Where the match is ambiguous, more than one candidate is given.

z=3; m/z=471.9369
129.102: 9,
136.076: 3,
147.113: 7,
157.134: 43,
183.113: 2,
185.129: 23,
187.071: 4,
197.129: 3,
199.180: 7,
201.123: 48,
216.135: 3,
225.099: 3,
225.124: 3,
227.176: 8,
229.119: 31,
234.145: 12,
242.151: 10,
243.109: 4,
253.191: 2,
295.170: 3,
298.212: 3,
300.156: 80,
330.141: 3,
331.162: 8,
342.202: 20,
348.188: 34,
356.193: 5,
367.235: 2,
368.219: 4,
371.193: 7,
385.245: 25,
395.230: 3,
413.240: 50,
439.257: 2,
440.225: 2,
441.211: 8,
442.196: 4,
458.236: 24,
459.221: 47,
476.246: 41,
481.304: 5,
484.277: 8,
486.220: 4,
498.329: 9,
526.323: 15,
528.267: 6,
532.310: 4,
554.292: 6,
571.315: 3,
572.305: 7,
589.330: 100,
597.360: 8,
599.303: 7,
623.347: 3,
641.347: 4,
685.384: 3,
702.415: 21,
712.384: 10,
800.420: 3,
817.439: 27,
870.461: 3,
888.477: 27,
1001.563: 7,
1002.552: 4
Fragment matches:
* 147.113 = y(1) +K
* 234.145 = y(2) +S
* 348.188 = y(3) +N
* 476.246 = y(4) +Q
* 589.330 = y(5) +L
* 295.170 = y(5)++
* 702.415 = y(6) +I
* 817.439 = y(7) +D
* 888.477 = y(8) +A
* 1001.563 = y(9) +L
* 185.129 = b(2) +AL
* 300.156 = b(3) +D
* 413.240 = b(4) +I
* 526.323 = b(5) +L
* 597.360 = b(6) +A
* 712.384 = b(7) +D
* 129.102 = y(1)-H2O
* 216.135 = y(2)-H2O
* 331.162 = y(3)-NH3
* 458.236 = y(4)-H2O
* 459.221 = y(4)-NH3
* 571.315 = y(5)-H2O
* 572.305 = y(5)-NH3
* 685.384 = y(6)-NH3
* 800.420 = y(7)-NH3
* 870.461 = y(8)-H2O
* 395.230 = b(4)-H2O
* 157.134 = a(2)
* 385.245 = a(4)
* 498.329 = a(5)
* 187.071 = internal AD
* 199.180 = internal IL-CO
* 201.123 = internal LD-CO
* 227.176 = internal IL
* 229.119 = internal LD
* 242.151 = internal LQ
* 243.109 = internal QN
* 298.212 = internal ILA
* 330.141 = internal QNS
* 342.202 = internal LDI
* 356.193 = internal LQN
Top hit: ALDILADILQNSK - confident
Modified residues: none
Precursor error: +1.0 ppm
Cleavages seen: 11 of 12
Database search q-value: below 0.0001
Protein match: Mitochondrial-processing peptidase subunit beta (g.26414, A0A1B6GLP2)

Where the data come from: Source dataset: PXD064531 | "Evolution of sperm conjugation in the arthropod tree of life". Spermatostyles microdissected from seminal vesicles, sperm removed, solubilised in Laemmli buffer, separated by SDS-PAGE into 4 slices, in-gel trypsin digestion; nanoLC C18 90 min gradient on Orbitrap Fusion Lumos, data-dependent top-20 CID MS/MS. Experimental condition: organism: Cuerna striata; material: spermatostyles (pooled from several males); extract: SDS-PAGE gel slice, in-gel tryptic digest; fraction: gel slice 3. The peptides come from proteins digested with trypsin. Spectra from Orbitrap Fusion Lumos.